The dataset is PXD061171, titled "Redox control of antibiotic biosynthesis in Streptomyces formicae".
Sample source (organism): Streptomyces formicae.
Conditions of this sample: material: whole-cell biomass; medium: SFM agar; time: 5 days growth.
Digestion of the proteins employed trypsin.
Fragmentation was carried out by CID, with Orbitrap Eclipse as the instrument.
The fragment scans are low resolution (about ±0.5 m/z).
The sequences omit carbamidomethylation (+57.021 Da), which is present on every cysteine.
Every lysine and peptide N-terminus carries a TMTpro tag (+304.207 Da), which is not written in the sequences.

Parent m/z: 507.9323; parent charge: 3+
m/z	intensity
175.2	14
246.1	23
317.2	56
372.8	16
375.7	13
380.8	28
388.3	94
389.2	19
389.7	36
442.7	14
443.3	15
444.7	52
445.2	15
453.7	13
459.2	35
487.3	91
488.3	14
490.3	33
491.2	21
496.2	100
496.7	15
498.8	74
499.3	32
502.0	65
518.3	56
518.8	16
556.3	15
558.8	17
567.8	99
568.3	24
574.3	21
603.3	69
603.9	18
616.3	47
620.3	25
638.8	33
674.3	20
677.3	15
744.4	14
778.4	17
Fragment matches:
ion	m/z
y1	175.2
y2	246.1
y3	317.2
y4	388.3
y5	487.3
y6	616.3
y7	744.4
y7++	372.8
b3	620.3
b4	677.3
b5	778.4
b6++	453.7
b7++	518.3
b8++	567.8
b9++	603.3
b10++	638.8
b11++	674.3
y9-H2O++	442.7
b6-H2O++	444.7
b8-H2O++	558.8
precursor-H2O+++	502.0
y4 M+1	389.2
y5 M+1	488.3
Ranked matches:
  DAEGTQEVAAAR	very strong
Monoisotopic mass: 1520.7755 Da; Error: -0.3 ppm; Bond coverage: 9 of 11; Source protein: Ig-like domain repeat protein (KY5_5117, A0A291QFC0); Residues: 443-454; Order taken from the database: D1-E3